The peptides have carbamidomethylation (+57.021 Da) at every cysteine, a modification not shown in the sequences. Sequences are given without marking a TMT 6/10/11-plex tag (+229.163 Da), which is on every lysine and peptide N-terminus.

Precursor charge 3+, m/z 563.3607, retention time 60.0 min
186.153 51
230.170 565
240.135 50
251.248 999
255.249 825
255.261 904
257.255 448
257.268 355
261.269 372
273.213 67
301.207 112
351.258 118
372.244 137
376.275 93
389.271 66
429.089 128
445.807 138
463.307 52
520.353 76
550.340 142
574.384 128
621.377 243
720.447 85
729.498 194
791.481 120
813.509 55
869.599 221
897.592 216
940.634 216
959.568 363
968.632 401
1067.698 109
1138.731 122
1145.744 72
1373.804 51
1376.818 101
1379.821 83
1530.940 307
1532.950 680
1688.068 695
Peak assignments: y1 = 376.275, y2 = 463.307, y3 = 550.340, y4 = 621.377, y5 = 720.447, y6 = 791.481, y8 = 959.568, b1 = 301.207, b2 = 372.244, b3 = 729.498, b5 = 897.592, b6 = 968.632, b7 = 1067.698, b8 = 1138.731, a1 = 273.213, a5 = 869.599, a6 = 940.634, precursor = 1688.068, int. PAA = 240.135, cleaved tag = 230.170
Best hit: AAKPAAVASSK (confident)
Mods: only the fixed ones | Monoisotopic mass: 1687.0601 Da | Precursor mass error: +0.1 ppm | Share of listed intensity explained: 41% | Measured neutral mass: 1687.060 Da | Stretches of unproven order: P4-A5

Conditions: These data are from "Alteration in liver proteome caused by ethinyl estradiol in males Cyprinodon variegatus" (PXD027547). Origin (species): Cyprinodon variegatus. Proteins were cut into peptides with trypsin. Data acquired on LTQ Orbitrap Elite.